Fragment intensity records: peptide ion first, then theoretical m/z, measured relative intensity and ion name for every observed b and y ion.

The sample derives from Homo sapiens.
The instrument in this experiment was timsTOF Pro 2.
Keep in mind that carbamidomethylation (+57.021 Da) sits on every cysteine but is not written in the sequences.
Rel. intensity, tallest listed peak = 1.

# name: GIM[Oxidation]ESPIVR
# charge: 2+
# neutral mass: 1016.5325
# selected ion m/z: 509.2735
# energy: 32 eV
mz	Abundance	Ion
318.148	1.000	b3
484.324	0.451	y4
571.356	0.804	y5
700.399	0.990	y6
847.434	0.853	y7

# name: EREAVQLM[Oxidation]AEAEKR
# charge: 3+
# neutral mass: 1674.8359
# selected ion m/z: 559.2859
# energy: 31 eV
mz	Abundance	Ion
303.214	0.848	y2
357.182	0.483	b6 2+
432.257	0.069	y3
482.250	0.627	y8 2+
486.231	0.621	b4
487.242	0.565	b8 2+
503.294	0.248	y4
585.299	0.793	b5
587.282	0.642	b10 2+
632.336	0.552	y5
687.322	0.241	b12 2+
703.373	1.000	y6
713.358	0.710	b6
826.442	0.469	b7
850.409	0.627	y7
963.493	0.490	y8
973.477	0.545	b8

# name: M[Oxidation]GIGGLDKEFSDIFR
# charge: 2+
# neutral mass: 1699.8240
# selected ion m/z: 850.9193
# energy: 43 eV
mz	Abundance	Ion
318.148	0.355	b3
435.271	1.000	y3
545.275	0.591	b6
550.298	0.624	y4
637.330	0.097	y5
660.302	0.226	b7
913.441	0.355	y7
917.440	0.709	b9
1064.508	0.516	b10
1156.563	0.344	y9
1266.567	0.753	b12
1269.647	0.376	y10
1326.669	0.237	y11
1383.690	0.850	y12

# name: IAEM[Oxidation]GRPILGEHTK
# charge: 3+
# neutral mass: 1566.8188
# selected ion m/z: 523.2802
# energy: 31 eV
mz	Abundance	Ion
385.219	0.387	y3
461.206	0.417	b4
554.317	0.583	y10 2+
571.283	0.327	y5
660.840	0.470	b12 2+
674.329	0.303	b6
684.367	0.554	y6
692.356	0.577	y12 2+
727.875	1.000	y13 2+
771.382	0.310	b7
797.452	0.286	y7
884.466	0.220	b8

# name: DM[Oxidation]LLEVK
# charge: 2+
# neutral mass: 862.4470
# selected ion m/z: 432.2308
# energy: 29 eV
mz	Abundance	Ion
246.181	0.456	y2
263.070	0.665	b2
375.224	1.000	y3
376.154	0.503	b3
488.308	0.470	y4
489.238	0.510	b4
601.392	0.450	y5

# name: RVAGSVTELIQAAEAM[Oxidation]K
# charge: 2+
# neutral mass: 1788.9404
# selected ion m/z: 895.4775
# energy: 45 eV
mz	Abundance	Ion
327.214	0.621	b3
365.185	0.811	y3
636.302	0.653	y6
877.445	0.884	y8
990.529	0.474	y9
1026.594	1.000	b10
1154.653	0.684	b11
1296.727	0.305	b13
1425.770	0.558	b14

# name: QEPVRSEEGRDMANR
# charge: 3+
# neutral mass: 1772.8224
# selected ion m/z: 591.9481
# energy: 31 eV
mz	Abundance	Ion
258.108	0.536	b2
474.719	1.000	y8 2+
491.239	0.536	y4
584.789	0.454	b10 2+
610.331	0.763	b5
642.302	0.959	b11 2+
697.363	0.227	b6
800.363	0.938	b14 2+
826.405	0.371	b7

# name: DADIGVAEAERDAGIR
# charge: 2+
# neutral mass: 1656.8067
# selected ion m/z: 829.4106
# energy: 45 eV
mz	Abundance	Ion
415.182	0.564	b4
416.262	1.000	y4
472.204	0.772	b5
531.289	0.713	y5
571.272	0.703	b6
687.390	0.743	y6
887.469	0.723	y8
1016.512	0.475	y9
1127.533	0.940	b11
1186.617	0.703	y11
1242.560	0.505	b12
1243.639	0.495	y12
1483.702	0.386	b15

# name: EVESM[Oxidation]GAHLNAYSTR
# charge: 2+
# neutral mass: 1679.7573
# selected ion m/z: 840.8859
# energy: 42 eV
mz	Abundance	Ion
526.262	0.616	y4
597.299	0.232	y5
711.342	1.000	y6
720.287	0.273	b7
824.426	0.202	y7
857.346	0.091	b8
961.485	0.869	y8
970.430	0.374	b9
1032.522	0.556	y9

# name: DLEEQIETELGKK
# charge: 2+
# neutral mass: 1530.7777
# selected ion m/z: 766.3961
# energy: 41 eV
mz	Abundance	Ion
275.208	0.518	y2
358.161	1.000	b3
445.313	0.679	y4
487.203	0.402	b4
574.356	0.089	y5
615.262	0.831	b5
675.404	0.482	y6
728.346	0.161	b6
804.446	0.322	y7
857.389	0.295	b7
917.530	0.375	y8
1045.589	0.447	y9
1087.479	0.428	b9
1174.631	0.393	y10
1303.674	0.277	y11